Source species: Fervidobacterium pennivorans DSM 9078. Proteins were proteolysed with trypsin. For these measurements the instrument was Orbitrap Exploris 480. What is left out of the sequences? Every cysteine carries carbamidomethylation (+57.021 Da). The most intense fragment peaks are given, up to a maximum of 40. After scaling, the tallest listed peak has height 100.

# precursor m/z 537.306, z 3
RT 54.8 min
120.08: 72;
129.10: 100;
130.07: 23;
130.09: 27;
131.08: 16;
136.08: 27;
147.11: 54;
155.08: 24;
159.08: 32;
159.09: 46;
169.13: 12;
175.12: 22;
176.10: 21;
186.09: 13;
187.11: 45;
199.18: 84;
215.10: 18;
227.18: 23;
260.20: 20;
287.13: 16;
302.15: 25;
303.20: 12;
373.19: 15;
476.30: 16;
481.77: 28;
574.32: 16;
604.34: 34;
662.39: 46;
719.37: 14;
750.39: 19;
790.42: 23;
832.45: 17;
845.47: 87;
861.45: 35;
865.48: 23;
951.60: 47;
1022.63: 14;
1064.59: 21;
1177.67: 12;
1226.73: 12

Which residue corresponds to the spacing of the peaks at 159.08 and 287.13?
The spacing of 128.05 matches glutamine (Q), whose residue mass is 128.06.

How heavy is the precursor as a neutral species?
The value is 1608.896 Da, the product of (m/z − 1.00728) and 3.

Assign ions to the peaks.
147.11 y1, 260.20 y2, 951.60 y8, 476.30 y8++, 1022.63 y9, 1226.73 y11, 662.39 y12++, 159.08 b2, 287.13 b3, 129.10 y1-H2O, 130.09 y1-NH3, 131.08 a2, 302.15 internal PGF, 373.19 internal PGFA, 120.08 immonium F

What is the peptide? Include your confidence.
TGQPGFAPPREIVLK
Confidence: 99%

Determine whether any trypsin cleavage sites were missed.
1 found, after R10.

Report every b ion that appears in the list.
b2 and b3.

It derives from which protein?
Response regulator containing a CheY-like receiver domain and an HD-GYP domain (Ferpe_1933, H9UEN9), residues 105 to 119.